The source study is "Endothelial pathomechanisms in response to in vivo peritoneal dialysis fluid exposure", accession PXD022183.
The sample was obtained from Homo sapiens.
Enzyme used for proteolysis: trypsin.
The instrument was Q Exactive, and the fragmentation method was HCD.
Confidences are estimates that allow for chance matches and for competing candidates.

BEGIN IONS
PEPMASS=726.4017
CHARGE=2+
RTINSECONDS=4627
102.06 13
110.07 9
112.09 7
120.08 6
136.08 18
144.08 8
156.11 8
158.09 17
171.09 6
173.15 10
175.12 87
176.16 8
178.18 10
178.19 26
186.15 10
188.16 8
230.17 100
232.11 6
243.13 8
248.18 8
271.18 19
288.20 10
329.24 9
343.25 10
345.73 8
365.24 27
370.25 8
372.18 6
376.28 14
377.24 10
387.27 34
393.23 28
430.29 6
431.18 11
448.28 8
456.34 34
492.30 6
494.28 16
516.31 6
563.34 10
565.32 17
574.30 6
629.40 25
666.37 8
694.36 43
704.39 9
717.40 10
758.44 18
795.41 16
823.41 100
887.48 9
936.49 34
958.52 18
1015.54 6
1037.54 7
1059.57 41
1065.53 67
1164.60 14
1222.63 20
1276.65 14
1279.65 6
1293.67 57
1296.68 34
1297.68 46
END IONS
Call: [+229.1629]-YTAEEIEVLR
How sure: 99%
Alternative assignments: nothing close
Molecular formula: C62[13C]4H107N14[15N]O21
Bond coverage: 9 of 9
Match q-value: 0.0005
Organism: Homo sapiens
Measured neutral mass: 1450.789 Da
Order not shown by the fragments: none
Peak assignments:
175.12,y1
288.20,y2
387.27,y3
516.31,y4
629.40,y5
758.44,y6
887.48,y7
958.52,y8
1059.57,y9
393.23,b1
494.28,b2
565.32,b3
694.36,b4
823.41,b5
936.49,b6
1065.53,b7
1164.60,b8
158.09,y1-NH3
271.18,y2-NH3
370.25,y3-NH3
365.24,a1
666.37,a4
795.41,a5
1037.54,a7
717.40,parent-H2O++
243.13,internal EI
372.18,internal EEI
431.18,internal TAEE
102.06,E immonium
112.09,R-NH3 immonium
136.08,Y immonium
230.17,cleaved tag